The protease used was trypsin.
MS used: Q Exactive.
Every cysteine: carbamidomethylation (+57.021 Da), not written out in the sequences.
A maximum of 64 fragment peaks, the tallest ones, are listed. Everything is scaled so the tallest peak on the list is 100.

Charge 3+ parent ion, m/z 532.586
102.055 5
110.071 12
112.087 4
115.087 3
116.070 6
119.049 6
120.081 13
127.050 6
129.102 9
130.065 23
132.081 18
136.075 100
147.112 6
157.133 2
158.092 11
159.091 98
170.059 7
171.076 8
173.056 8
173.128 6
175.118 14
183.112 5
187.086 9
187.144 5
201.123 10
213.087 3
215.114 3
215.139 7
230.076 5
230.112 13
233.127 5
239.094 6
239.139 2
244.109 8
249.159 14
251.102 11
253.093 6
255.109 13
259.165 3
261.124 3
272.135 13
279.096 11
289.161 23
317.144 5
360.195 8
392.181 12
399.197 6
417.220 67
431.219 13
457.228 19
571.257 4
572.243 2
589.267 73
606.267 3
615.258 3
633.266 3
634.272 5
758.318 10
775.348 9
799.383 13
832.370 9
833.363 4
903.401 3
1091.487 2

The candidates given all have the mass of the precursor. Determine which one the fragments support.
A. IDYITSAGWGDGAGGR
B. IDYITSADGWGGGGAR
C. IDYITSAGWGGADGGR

IDYITSAGWGDGAGGR, candidate A. The b and y ion matches total 10 for A, 7 for B and 8 for C.

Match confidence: confident
Fragment annotation:
112.087: imm. R-NH3
136.075: imm. Y
158.092: y1-NH3+
159.091: imm. W
173.056: internal GD
175.118: y1+
187.144: internal IT-CO
201.123: a2+
215.114: y2-NH3+
215.139: internal IT
230.076: internal GDG
244.109: internal GW
251.102: internal DY-CO
272.135: y3-NH3+
279.096: internal DY
289.161: y3+
317.144: internal TSAG
360.195: y4+
392.181: b3+
417.220: y5+
571.257: y7-H2O+
572.243: y7-NH3+
589.267: y7+
758.318: y8-NH3+
775.348: y8+
832.370: y9+
903.401: y10+
1091.487: y12+